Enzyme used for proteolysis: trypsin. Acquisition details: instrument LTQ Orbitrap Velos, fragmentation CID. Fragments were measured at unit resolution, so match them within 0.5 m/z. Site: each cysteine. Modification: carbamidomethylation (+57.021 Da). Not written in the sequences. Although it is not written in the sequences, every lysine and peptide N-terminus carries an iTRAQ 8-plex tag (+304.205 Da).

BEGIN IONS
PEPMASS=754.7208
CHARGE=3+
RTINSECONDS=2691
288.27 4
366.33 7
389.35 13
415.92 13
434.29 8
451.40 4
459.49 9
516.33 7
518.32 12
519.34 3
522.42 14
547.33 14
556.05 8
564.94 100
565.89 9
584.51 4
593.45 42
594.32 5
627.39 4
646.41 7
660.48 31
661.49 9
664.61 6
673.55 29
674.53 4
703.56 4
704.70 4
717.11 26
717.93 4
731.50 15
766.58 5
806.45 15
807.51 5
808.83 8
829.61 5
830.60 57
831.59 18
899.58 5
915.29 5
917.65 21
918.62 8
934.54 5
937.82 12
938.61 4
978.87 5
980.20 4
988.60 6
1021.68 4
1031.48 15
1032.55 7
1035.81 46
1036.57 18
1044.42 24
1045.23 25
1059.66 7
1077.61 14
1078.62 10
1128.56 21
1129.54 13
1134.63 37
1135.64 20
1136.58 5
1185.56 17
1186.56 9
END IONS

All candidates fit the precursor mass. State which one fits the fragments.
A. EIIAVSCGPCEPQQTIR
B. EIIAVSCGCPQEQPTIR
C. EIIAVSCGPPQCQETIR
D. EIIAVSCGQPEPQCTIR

C fits best. Match counts for b and y ions: 20 for A, 18 for B, 24 for C and 18 for D.

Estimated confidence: confident
Peak labels:
y2 288.27
y3 389.35
b5^2 415.92
b1 434.29
b6^2 459.49
y8^2 516.33
y4 518.32
b2 547.33
y9-18^2 556.05
y9^2 564.94
y10^2 593.45
y5 646.41
b3 660.48
b3 M+1 661.49
y11^2 673.55
y12^2 717.11
b4 731.50
y13^2 766.58
y6 806.45
y6 M+1 807.51
b12^2 808.83
b5 830.60
b5 M+1 831.59
b6-18 899.58
b6 917.65
b6 M+1 918.62
y7 934.54
b14^2 937.82
y8 1031.48
y8 M+1 1032.55
b16-18^2 1035.81
b16^2 1044.42
b7-18 1059.66
b7 1077.61
b7 M+1 1078.62
y9 1128.56
y9 M+1 1129.54
b8 1134.63
b8 M+1 1135.64
y10 1185.56
y10 M+1 1186.56